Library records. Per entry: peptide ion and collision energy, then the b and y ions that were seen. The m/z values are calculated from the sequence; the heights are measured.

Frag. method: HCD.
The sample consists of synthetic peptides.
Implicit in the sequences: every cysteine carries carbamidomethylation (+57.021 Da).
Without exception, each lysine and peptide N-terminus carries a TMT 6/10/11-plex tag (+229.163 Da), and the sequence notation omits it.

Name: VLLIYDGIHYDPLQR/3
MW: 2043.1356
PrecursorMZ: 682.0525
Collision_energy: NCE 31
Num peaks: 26
175.119 100 y1
329.239 70 b1
442.323 90 b2
464.735 669 y7++
513.314 999 y4
521.277 20 y8++
549.788 330 y9++
555.407 210 b3
607.302 20 y10++
627.376 280 b9++
628.341 190 y5
668.491 340 b4
688.833 60 y11++
708.908 70 b10++
745.375 20 y12++
766.422 689 b11++
791.405 440 y6
831.554 70 b5
871.490 60 b13++
928.464 290 y7
946.581 330 b6
1003.603 460 b7
1098.569 30 y9
1116.687 330 b8
1213.596 60 y10
1376.659 30 y11

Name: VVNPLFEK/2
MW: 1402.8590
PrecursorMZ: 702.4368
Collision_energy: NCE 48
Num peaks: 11
329.239 999 b1
376.276 290 y1
428.307 300 b2
505.318 120 y2
542.350 280 b3
639.403 50 b4
652.387 130 y3
752.487 30 b5
765.471 30 y4
862.524 100 y5
976.567 20 y6

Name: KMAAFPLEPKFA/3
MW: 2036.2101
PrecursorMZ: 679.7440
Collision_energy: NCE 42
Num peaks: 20
237.123 40 y2
294.218 170 b1++
359.738 350 b2++
395.257 999 b3++
430.775 939 b4++
504.309 549 b5++
552.836 50 b6++
587.428 170 b1
594.381 130 y3
609.378 50 b7++
673.899 30 b8++
691.434 729 y4
718.469 110 b2
789.506 190 b3
820.477 90 y5
860.543 200 b4
933.561 40 y6
1007.611 100 b5
1030.613 70 y7
1217.748 20 b7

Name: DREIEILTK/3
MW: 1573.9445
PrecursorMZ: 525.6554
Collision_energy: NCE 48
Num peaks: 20
251.153 420 b2++
315.674 390 b3++
345.197 270 b1
372.216 170 b4++
376.276 579 y1
436.737 999 b5++
477.323 899 y2
493.279 170 b6++
501.298 90 b2
549.821 60 b7++
590.407 410 y3
615.885 40 y8++
630.341 80 b3
703.492 100 y4
743.425 60 b4
832.534 40 y5
872.468 340 b5
985.552 60 b6
1074.661 10 y7
1098.636 10 b7

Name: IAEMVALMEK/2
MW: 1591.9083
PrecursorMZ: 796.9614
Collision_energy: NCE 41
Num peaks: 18
343.254 639 b1
376.276 539 y1
414.291 430 b2
505.318 280 y2
543.334 999 b3
636.359 330 y3
674.374 749 b4
749.443 210 y4
773.443 480 b5
820.480 260 y5
844.480 500 b6
919.548 100 y6
957.564 180 b7
1050.589 70 y7
1088.604 40 b8
1179.631 40 y8
1217.647 20 b9
1250.669 70 y9

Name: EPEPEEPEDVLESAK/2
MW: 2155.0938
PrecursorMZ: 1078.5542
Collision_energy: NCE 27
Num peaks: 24
359.213 999 b1
376.276 200 y1
447.313 90 y2
456.266 30 b2
534.345 270 y3
585.308 529 b3
608.835 10 y9++
663.387 100 y4
776.472 80 y5
786.404 160 y12++
811.404 100 b5
875.540 180 y6
899.451 180 y14++
940.446 210 b6
990.567 40 y7
1166.542 20 b8
1216.662 180 y9
1281.568 70 b9
1345.705 30 y10
1380.637 10 b10
1493.721 10 b11
1571.800 80 y12
1622.763 10 b12
1797.896 30 y14

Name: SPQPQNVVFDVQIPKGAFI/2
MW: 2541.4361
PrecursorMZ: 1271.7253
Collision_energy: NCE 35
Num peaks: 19
317.202 270 b1
414.255 10 b2
542.314 430 b3
764.487 20 y5
767.425 70 b5
861.540 999 y6
881.468 120 b6
952.546 40 y15++
974.624 110 y7
980.536 110 b7
1068.615 30 b15++
1079.605 100 b8
1102.682 60 y8
1132.644 30 b17++
1201.751 60 y9
1226.673 30 b9
1341.700 70 b10
1463.846 30 y11
1568.827 30 b12

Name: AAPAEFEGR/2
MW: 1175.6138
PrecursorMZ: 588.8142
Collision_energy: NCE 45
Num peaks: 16
175.119 709 y1
232.140 909 y2
301.207 999 b1
361.183 60 y3
372.244 859 b2
403.196 20 y7++
469.297 70 b3
508.251 280 y4
540.334 350 b4
637.294 60 y5
669.377 529 b5
708.331 60 y6
805.384 190 y7
816.445 60 b6
876.421 90 y8
945.488 20 b7

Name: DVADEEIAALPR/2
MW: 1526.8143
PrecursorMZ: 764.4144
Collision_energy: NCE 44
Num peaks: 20
175.119 340 y1
272.172 509 y2
345.197 999 b1
385.256 80 y3
444.266 250 b2
456.293 80 y4
515.303 180 b3
527.330 70 y5
630.330 450 b4
640.414 120 y6
759.372 290 b5
769.457 50 y7
888.415 529 b6
898.499 120 y8
1001.499 90 b7
1013.526 20 y9
1072.536 60 b8
1084.563 30 y10
1143.573 20 b9
1183.632 60 y11

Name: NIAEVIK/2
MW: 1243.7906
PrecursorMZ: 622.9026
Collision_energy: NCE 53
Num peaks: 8
344.213 999 b1
376.276 220 y1
457.297 330 b2
489.360 80 y2
528.334 270 b3
588.428 30 y3
657.377 230 b4
756.445 20 b5

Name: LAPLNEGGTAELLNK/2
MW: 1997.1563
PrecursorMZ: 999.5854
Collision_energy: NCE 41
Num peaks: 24
343.254 999 b1
376.276 310 y1
414.291 719 b2
490.319 290 y2
511.344 70 b3
603.403 190 y3
624.428 100 b4
716.487 130 y4
738.471 90 b5
845.529 60 y5
867.514 60 b6
916.567 60 y6
924.535 20 b7
981.557 30 b8
1017.614 20 y7
1074.636 20 y8
1082.604 20 b9
1131.657 50 y9
1153.641 20 b10
1260.700 20 y10
1282.684 40 b11
1374.743 20 y11
1395.768 10 b12
1584.879 20 y13